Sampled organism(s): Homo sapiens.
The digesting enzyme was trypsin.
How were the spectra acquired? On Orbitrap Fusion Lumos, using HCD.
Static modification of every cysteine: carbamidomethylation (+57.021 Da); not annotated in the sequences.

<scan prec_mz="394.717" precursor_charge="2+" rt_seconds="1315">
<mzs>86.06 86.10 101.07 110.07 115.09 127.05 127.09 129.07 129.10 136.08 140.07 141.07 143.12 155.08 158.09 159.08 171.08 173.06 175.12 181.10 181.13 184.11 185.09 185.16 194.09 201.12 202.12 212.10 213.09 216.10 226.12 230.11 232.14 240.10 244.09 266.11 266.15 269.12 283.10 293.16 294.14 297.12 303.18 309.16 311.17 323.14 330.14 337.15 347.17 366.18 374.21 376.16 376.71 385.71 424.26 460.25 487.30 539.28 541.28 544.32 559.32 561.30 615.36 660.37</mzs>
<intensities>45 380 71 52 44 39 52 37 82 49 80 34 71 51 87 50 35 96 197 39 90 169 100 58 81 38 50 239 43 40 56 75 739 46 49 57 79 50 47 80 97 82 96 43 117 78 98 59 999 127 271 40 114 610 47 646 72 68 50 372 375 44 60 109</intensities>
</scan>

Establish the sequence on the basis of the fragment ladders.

Precursor record: m/z 394.717 | charge 2+ | neutral mass 787.419 Da.

y series, C-terminal end first, starting from the mass of water plus a proton (19.018):
y1 175.12: +156.10 = R
y2 232.14: +57.02 = G
y3 347.17: +115.03 = D
y4 460.25: +113.08 = L/I
y5 559.32: +99.07 = V
y6 660.37: +101.05 = T
Whole peptide (MH+) minus the last y ion: 128.06 = Q

Answer: the peptide is QTVIDGR, with calculated mass 787.419 Da. The mass differences alone cannot distinguish L from I.

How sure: very high, 99%
Interpreted peaks: {"imm L/I": 86.10, "a1": 101.07, "y1-NH3": 158.09, "int(DG)": 173.06, "y1": 175.12, "int(TV)": 201.12, "a2": 202.12, "b2-H2O": 212.10, "b2-NH3": 213.09, "b2": 230.11, "y2": 232.14, "b3-H2O": 311.17, "y3-NH3": 330.14, "y3": 347.17, "precursor-H2O^2": 385.71, "b4-H2O": 424.26, "y4": 460.25, "b5-H2O": 539.28, "y5": 559.32, "y6": 660.37}